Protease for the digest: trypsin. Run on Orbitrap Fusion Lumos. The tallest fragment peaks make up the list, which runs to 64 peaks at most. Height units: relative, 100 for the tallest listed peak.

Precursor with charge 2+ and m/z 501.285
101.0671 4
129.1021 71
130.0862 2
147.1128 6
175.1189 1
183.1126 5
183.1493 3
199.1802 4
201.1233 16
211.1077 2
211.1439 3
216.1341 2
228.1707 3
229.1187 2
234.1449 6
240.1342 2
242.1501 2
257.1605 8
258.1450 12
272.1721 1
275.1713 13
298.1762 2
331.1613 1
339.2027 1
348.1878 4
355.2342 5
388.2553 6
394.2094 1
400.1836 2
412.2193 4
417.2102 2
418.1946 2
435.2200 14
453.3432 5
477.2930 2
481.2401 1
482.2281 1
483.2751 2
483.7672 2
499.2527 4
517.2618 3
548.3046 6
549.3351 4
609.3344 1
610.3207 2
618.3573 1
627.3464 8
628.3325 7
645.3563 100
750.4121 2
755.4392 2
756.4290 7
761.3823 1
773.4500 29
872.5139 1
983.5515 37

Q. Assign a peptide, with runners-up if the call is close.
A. EVKPLSNSK (confidence 0.99)

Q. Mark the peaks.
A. 129.10 y1-H2O; 130.09 y1-NH3; 147.11 y1; 183.15 internal PL-CO; 201.12 a2; 211.11 b2-H2O; 211.14 internal PL; 216.13 y2-H2O; 228.17 internal VK; 229.12 b2; 234.14 y2; 275.17 b5-H2O++; 298.18 internal PLS; 331.16 y3-NH3; 339.20 b3-H2O; 348.19 y3; 412.22 internal PLSN; 417.21 y4-H2O; 418.19 y4-NH3; 435.22 y4; 499.25 internal PLSNS; 548.30 y5; 549.34 b5-H2O; 627.35 y6-H2O; 628.33 y6-NH3; 645.36 y6; 750.41 b7-H2O; 755.44 y7-H2O; 756.43 y7-NH3; 773.45 y7; 872.51 y8

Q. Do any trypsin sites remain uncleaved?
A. None were missed.

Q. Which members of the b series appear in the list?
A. b2.